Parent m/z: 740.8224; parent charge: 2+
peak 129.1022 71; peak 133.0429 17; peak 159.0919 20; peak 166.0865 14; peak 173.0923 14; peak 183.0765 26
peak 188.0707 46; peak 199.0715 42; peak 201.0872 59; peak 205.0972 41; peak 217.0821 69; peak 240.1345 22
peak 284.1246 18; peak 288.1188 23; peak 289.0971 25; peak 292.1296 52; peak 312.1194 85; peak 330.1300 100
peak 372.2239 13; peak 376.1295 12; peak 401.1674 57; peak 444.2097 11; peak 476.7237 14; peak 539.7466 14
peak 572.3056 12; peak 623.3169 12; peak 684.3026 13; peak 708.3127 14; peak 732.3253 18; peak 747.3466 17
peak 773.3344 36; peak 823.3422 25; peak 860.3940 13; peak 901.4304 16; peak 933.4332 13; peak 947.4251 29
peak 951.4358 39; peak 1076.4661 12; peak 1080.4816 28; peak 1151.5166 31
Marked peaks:
- immonium C(cam), 133.04
- immonium W, 159.09
- a2, 173.09
- b2-H2O, 183.08
- SE-H2O internal, 199.07
- b2, 201.09
- y1, 205.10
- SE internal, 217.08
- SEA internal, 288.12
- C(+57.02)Q internal, 289.10
- y2, 292.13
- b3-H2O, 312.12
- b3, 330.13
- KDK internal, 372.22
- C(+57.02)QS internal, 376.13
- b4, 401.17
- AEKD internal, 444.21
- y11 2+, 684.30
- y5, 708.31
- b7, 773.33
- y6, 823.34
- b8, 901.43
- y7-H2O, 933.43
- y7, 951.44
- y8, 1080.48
- y9, 1151.52
Assignment: (+42.01)-ASEAEKDKC(+57.02)QSW, probability 99%
Modifications: acetylation on the N-terminus and carbamidomethylation on C9 | Calculated mass: 1479.6300 Da | Precursor error: +0.2 ppm | Intensity explained: 74% | Bonds covered: 10 of 11 | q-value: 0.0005 | Stretches of unproven order: C9-Q10

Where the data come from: Sampled organism(s): Caenorhabditis elegans. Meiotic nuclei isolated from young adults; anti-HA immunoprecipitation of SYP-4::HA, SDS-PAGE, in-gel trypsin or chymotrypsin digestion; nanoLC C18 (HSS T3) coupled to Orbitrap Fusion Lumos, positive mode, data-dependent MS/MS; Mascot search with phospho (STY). Conditions of this sample: strain: syp-4::ha(ie29); gfp::cosa-1(meIs8); genotype: HA-tagged SYP-4, GFP-tagged COSA-1; material: meiotic nuclei from germline; time: young adult (48 hours after L1); medium: peptone-enriched nematode growth medium with E. coli OP50; treatment: bait: anti-HA antibody (SYP-4::HA); extract: anti-HA immunoprecipitation, in-gel digestion. The enzyme used for digestion was chymotrypsin.